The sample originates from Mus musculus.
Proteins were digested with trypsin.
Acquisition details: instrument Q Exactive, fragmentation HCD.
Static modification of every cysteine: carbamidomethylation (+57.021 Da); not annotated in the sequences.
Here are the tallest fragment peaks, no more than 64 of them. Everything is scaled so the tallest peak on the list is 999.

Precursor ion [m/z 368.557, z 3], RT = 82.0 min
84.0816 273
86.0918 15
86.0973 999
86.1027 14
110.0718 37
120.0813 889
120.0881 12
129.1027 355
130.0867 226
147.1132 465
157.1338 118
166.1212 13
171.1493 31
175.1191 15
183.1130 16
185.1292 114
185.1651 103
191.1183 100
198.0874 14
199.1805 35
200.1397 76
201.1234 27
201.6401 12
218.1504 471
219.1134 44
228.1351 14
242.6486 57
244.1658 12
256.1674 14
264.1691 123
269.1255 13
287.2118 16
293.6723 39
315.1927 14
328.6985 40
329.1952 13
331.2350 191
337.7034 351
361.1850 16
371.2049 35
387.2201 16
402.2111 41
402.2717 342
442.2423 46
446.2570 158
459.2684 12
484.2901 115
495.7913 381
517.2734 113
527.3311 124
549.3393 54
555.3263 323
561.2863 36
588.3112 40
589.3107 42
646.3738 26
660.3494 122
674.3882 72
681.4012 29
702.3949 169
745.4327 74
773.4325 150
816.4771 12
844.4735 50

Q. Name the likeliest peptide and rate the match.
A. LVRDAFALAK
How sure: 99%

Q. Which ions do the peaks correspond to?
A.
  84.0816 Imm-K-NH3
  86.0973 Imm-L/I
  120.0813 Imm-F
  129.1027 y1-H2O
  130.0867 y1-NH3
  147.1132 y1
  157.1338 internal-AL-CO
  166.1212 y3²⁺
  185.1292 internal-AL
  185.1651 a2
  191.1183 internal-AF-CO
  200.1397 y2-H2O
  201.1234 y2-NH3
  201.6401 y4²⁺
  218.1504 y2
  219.1134 internal-AF
  242.6486 b4²⁺
  256.1674 internal-ALA
  331.2350 y3
  371.2049 internal-VRD
  387.2201 b7²⁺
  402.2717 y4
  442.2423 internal-VRDA
  446.2570 y8²⁺
  484.2901 b4
  495.7913 y9²⁺
  527.3311 a5
  549.3393 y5
  555.3263 b5
  702.3949 b6
  745.4327 a7
  773.4325 b7

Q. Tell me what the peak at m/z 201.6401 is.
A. m/z 201.6401 is assigned as y4²⁺, that is, the last 4 residues (ALAK), charge 2+.